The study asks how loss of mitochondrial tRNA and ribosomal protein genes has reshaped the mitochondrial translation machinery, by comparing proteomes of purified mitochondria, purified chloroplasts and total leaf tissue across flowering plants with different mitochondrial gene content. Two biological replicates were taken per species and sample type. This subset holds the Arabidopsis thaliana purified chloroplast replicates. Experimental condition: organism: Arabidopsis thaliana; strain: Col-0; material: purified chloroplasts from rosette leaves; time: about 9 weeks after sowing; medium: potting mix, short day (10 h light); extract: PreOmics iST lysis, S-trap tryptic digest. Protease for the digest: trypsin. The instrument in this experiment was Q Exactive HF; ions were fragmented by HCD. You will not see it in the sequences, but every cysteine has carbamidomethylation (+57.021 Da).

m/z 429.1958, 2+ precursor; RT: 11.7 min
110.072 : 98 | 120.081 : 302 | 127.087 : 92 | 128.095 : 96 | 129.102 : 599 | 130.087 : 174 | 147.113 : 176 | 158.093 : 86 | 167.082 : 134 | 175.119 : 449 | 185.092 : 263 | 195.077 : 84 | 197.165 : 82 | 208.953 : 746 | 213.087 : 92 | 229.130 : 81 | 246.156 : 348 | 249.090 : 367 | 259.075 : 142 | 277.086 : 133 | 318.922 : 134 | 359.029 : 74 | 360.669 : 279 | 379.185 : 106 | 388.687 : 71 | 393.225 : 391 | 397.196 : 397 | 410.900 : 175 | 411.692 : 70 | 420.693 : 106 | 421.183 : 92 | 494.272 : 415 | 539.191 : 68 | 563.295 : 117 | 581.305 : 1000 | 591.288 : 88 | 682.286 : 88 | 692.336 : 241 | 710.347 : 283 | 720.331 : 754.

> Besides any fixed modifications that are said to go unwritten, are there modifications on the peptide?
Yes, oxidation on M1.

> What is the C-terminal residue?
Arginine, R.

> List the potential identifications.
M[+15.9949]ESTFAR
Certainty: 99%

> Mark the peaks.
- imm. F, 120.081
- y1-NH3+, 158.093
- y1+, 175.119
- b2-CH4SO+, 213.087
- y2-NH3+, 229.130
- y2+, 246.156
- a2+, 249.090
- b2-H2O+, 259.075
- b2+, 277.086
- y3+, 393.225
- precursor-CH4SO++, 397.196
- y4+, 494.272
- y5-H2O+, 563.295
- y5+, 581.305
- y6-H2O+, 692.336
- y6+, 710.347

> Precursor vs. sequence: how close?
m/z calculated: 429.1947. Resulting error: +2.5 ppm.

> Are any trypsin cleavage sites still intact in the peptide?
Count: 0.